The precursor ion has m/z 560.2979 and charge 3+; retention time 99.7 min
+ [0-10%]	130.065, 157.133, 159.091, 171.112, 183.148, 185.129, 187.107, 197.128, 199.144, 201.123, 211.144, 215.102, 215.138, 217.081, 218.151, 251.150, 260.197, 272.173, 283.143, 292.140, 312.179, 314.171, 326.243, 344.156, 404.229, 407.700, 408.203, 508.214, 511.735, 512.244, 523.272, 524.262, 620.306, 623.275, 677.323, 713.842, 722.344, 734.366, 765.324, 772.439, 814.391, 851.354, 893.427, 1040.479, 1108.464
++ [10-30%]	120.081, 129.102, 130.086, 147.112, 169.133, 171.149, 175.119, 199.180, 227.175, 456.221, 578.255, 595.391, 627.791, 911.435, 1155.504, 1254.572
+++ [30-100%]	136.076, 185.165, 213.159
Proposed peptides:
1) VLLVVDEPH[+57.0215]TDWAK [90%]
Modified residues: carbamidomethylation on H9
Elemental formula: C77H119N19O23
Monoisotopic mass: 1677.8726 Da
Precursor mass error: -0.4 ppm
Cleavages seen: 11 of 13
Source protein: Synapsin-2 (Syn2, Q64332)
Taxon: Mus musculus
Labelled peaks: 129.10 (y_1-H2O), 130.09 (y_1-NH3), 147.11 (y_1), 159.09 (immonium W), 171.15 (internal VV-CO), 185.17 (a_2), 187.11 (internal VD-CO), 199.14 (internal VV), 199.18 (internal LL-CO), 201.12 (y_2-NH3), 213.16 (b_2), 215.10 (internal VD), 217.08 (internal TD), 218.15 (y_2), 227.18 (internal LL), 292.14 (internal PH[+57.0215]), 314.17 (internal VVD), 326.24 (b_3), 404.23 (y_3), 407.70 (y_6++), 456.22 (y_7++), 508.21 (internal PH[+57.0215]TD), 511.74 (y_8-H2O++), 578.26 (y_9++), 620.31 (y_5), 627.79 (y_10++), 677.32 (y_11++), 893.43 (y_7-H2O), 911.44 (y_7), 1040.48 (y_8), 1155.50 (y_9), 1254.57 (y_10)

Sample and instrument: Source organism: Mus musculus. Experimental condition: genotype: wild type. Proteins were proteolysed with trypsin. Instrument: Q Exactive Plus, HCD.